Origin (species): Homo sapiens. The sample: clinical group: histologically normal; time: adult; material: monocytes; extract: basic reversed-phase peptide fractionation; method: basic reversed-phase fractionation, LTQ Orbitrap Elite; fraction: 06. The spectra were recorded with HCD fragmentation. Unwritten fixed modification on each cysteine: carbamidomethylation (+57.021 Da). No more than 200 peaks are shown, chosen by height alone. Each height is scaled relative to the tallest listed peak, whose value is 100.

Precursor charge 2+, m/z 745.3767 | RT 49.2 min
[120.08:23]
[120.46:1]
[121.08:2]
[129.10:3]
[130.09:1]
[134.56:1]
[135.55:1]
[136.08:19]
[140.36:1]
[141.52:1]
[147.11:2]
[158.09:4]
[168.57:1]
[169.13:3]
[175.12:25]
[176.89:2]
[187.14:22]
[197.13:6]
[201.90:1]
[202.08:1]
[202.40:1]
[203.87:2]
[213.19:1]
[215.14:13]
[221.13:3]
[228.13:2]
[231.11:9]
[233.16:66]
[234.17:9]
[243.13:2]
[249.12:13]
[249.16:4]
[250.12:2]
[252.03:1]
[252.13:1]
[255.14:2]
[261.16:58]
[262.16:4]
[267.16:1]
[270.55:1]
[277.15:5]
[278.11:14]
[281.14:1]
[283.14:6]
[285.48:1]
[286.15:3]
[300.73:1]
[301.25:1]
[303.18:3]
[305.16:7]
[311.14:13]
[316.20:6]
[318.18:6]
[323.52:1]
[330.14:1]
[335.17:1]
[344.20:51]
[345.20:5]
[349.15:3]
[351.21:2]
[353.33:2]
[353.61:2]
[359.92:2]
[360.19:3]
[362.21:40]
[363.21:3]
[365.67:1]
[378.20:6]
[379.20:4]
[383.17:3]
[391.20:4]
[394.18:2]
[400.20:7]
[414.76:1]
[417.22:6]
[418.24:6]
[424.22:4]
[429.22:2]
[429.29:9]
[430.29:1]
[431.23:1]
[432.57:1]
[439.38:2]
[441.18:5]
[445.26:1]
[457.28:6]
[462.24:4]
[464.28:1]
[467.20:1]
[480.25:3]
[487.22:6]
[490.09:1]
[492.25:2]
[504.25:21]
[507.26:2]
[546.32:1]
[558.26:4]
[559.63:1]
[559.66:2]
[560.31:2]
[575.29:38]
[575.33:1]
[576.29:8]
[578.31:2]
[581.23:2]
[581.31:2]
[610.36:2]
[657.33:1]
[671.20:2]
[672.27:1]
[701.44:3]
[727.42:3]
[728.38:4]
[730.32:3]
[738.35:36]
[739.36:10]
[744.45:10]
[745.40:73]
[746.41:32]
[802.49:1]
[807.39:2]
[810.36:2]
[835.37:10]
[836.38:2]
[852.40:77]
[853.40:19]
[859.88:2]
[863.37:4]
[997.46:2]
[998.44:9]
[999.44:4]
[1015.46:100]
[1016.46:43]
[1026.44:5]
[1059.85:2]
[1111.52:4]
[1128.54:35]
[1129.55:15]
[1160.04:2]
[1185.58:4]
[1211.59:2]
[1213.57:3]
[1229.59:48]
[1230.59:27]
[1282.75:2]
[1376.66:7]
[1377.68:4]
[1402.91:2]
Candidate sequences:
* IFTLYNYASNQR	almost certain, 99%
PTMs: none; Formula: C68H100N18O20; Calculated mass: 1488.7361 Da; Mass error: +1.8 ppm; Bonds covered: 11 of 11; Observed mass: 1488.739 Da; Stretches of unproven order: none
Explained peaks:
- 120.08: imm. F
- 121.08: imm. F iso1
- 136.08: imm. Y
- 158.09: y1-NH3
- 175.12: y1
- 187.14: TL-CO internal
- 197.13: TL-H2O internal
- 202.08: SN internal
- 215.14: TL internal
- 221.13: FT-CO internal
- 231.11: FT-H2O internal
- 233.16: a2
- 234.17: a2 iso1
- 249.12: FT internal
- 249.16: LY-CO internal
- 250.12: YN-CO internal
- 261.16: b2
- 262.16: b2 iso1
- 277.15: LY internal
- 278.11: YN internal
- 286.15: y2-NH3
- 303.18: y2
- 330.14: SNQ internal
- 344.20: b3-H2O
- 345.20: b3-H2O iso1
- 349.15: NYA internal
- 360.19: TLY-H2O internal
- 362.21: b3
- 363.21: b3 iso1
- 378.20: TLY internal
- 391.20: LYN internal
- 400.20: y3-NH3
- 417.22: y3
- 441.18: YNY internal
- 457.28: b4-H2O
- 487.22: y4-NH3
- 492.25: TLYN internal
- 504.25: y4
- 558.26: y5-NH3
- 575.29: y5
- 576.29: y5 iso1
- 738.35: y6
- 739.36: y6 iso1
- 835.37: y7-NH3
- 836.38: y7-NH3 iso1
- 852.40: y7
- 853.40: y7 iso1
- 997.46: y8-H2O
- 998.44: y8-NH3
- 999.44: y8-NH3 iso1
- 1015.46: y8
- 1016.46: y8 iso1
- 1111.52: y9-NH3
- 1128.54: y9
- 1129.55: y9 iso1
- 1229.59: y10
- 1230.59: y10 iso1
- 1376.66: y11